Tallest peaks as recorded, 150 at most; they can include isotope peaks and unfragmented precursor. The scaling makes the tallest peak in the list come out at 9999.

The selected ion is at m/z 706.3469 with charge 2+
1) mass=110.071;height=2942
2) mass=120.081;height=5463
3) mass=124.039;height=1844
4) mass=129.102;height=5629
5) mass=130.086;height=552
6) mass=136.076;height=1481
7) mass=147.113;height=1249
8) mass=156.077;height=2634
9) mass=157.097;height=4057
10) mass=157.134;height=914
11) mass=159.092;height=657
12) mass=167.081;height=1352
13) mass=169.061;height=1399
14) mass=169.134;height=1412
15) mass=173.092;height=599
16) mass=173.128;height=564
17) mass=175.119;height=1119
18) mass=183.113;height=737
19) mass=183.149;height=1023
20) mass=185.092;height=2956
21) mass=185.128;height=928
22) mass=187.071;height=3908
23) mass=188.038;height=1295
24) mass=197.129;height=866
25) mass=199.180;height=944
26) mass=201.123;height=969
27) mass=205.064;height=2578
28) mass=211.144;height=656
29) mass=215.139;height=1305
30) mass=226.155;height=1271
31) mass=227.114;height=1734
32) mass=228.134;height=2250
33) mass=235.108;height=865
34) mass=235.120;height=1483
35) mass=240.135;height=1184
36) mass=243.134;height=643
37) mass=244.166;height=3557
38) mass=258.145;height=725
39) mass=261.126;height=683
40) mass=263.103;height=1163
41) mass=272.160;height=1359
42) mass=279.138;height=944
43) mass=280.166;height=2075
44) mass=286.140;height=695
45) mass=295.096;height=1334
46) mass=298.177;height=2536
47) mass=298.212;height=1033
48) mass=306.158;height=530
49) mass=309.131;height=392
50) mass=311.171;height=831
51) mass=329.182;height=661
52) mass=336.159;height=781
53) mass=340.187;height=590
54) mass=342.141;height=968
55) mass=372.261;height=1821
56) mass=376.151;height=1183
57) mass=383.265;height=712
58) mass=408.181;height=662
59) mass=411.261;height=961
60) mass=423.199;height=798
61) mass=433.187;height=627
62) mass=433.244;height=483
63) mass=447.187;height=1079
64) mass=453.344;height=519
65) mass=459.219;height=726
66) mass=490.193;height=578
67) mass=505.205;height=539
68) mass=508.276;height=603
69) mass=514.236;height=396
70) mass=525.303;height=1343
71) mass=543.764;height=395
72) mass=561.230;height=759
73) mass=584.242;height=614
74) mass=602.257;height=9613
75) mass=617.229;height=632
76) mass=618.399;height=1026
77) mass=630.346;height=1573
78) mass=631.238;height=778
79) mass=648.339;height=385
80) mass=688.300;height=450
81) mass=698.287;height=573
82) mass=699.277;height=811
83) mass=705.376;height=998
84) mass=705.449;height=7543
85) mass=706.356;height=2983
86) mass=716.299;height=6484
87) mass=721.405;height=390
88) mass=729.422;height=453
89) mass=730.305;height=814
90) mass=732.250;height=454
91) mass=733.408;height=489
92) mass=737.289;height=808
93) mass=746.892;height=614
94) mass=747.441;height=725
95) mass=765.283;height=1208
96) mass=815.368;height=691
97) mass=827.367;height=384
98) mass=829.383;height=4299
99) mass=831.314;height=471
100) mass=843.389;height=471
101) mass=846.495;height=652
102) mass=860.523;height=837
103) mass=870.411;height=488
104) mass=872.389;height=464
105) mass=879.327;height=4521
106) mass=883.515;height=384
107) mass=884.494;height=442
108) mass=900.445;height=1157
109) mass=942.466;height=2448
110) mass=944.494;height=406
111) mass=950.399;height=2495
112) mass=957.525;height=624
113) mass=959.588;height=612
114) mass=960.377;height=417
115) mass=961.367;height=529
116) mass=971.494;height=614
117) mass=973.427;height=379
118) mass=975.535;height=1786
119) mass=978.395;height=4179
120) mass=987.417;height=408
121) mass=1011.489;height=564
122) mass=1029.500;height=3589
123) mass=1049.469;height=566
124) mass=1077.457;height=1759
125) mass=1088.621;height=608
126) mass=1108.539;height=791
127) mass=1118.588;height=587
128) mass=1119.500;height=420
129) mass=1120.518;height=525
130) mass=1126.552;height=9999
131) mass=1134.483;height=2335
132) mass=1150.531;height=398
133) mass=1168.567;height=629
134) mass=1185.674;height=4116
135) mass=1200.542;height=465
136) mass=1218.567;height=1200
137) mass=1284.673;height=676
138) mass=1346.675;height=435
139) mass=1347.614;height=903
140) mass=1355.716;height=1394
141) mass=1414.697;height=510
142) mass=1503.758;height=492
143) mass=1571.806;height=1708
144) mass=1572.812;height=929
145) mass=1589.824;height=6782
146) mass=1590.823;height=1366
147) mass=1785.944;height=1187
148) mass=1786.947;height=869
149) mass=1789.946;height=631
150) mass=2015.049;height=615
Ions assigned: 156.077 [y1 +H], 227.114 [y2 +A], 342.141 [y3 +D], 505.205 [y4 +Y], 602.257 [y5 +P], 716.299 [y6 +N], 829.383 [y7 +I], 942.466 [y8 +I], 1029.500 [y9 +S], 1126.552 [y10 +P], 187.071 [b2 +EG], 286.140 [b3 +V], 584.242 [y5-H2O], 698.287 [y6-H2O], 699.277 [y6-NH3], 1011.489 [y9-H2O], 1108.539 [y10-H2O], 169.061 [b2-H2O], 258.145 [a3], 280.166 [internal-PSI-H2O], 298.177 [internal-PSI], 376.151 [internal-PYD], 411.261 [internal-PSII], 447.187 [internal-PYDA], 490.193 [internal-NPYD], 525.303 [internal-PSIIN], 110.071 [imm. H], 136.076 [imm. Y]
ID: EGVPSIINPYDAH
Conf.: 99%
Other candidates: none
PTMs: none
Precursor mass error: +0.9 ppm
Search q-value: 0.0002
Measured neutral mass: 1410.679 Da
Cleavage: one end was not made by the enzyme
Order taken from the database: E1-G2

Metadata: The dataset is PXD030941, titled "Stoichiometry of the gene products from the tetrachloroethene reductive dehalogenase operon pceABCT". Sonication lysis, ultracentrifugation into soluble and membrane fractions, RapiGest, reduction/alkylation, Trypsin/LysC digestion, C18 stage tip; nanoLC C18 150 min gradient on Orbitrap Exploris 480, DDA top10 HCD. Proteolytic enzyme: trypsin. MS/MS acquired on Orbitrap Exploris 480.